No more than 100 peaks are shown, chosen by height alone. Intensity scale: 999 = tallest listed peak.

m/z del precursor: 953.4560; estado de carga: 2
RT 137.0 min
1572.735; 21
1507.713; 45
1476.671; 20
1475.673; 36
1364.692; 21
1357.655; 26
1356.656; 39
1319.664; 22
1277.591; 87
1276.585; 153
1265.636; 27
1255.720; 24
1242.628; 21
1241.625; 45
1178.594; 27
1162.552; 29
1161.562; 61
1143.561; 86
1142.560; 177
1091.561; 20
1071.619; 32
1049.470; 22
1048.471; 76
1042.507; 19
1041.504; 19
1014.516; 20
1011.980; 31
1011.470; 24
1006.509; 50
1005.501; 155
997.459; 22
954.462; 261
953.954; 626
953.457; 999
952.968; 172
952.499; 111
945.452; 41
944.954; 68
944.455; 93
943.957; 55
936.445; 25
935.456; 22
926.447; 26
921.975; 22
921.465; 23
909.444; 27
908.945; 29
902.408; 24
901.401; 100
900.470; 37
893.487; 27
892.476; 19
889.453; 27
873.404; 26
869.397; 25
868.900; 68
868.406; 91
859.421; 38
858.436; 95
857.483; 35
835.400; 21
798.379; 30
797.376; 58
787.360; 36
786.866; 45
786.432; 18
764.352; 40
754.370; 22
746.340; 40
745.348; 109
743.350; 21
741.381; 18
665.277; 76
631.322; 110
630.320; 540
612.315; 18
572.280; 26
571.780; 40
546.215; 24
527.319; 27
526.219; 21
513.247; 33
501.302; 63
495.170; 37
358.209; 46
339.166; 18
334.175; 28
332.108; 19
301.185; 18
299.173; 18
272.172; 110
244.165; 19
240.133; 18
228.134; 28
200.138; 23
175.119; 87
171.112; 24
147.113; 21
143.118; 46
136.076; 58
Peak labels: y1 +R (175.119) | y5 (630.320) | y6 +D (745.348) | y7 +I (858.436) | y8 +F (1005.501) | y9 +H (1142.560) | y9²⁺ (571.780) | y10 +V (1241.625) | y11 +D (1356.656) | y12²⁺ +E (743.350) | y13 +S (1572.735) | y13²⁺ (786.866) | y14²⁺ +Y (868.406) | b2 +AV (171.112) | b3 +Y (334.175) | b6 +SED (665.277) | b7 +V (764.352) | b8 +H (901.401) | b9 +F (1048.471) | b10 +I (1161.562) | b11 +D (1276.585) | y5-H2O (612.315) | b7-H2O (746.340) | a2 (143.118) | a8 (873.404) | p-H2O²⁺ (944.455) | p²⁺ (953.457) | internal SED (332.108) | internal YSED (495.170) | internal HFID (513.247) | imm Y (136.076) | y9²⁺+i (572.280) | y5+i (631.322) | y14²⁺+i (868.900) | y14²⁺+2i (869.397) | b8+i (902.408) | p-H2O²⁺+i (944.954) | p-H2O²⁺+2i (945.452) | p²⁺+i (953.954) | p²⁺+2i (954.462) | y8+i (1006.509) | b9+i (1049.470) | y9+i (1143.561) | y10+i (1242.628) | b11+i (1277.591) | y11+i (1357.655)
Best hit: AVYSEDVHFIDPTQER, 0.99
Mods: none
Molecular formula: C84H124N22O29
Mass error: +3.7 ppm
Share of listed intensity explained: 73%
Observed mass: 1904.897 Da

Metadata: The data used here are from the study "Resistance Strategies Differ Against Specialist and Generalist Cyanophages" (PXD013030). Sample conditions: organism: Synechococcus; treatment: cyanophage infection. The proteins had been digested by trypsin. The spectra come from Q Exactive, and fragmentation was by HCD.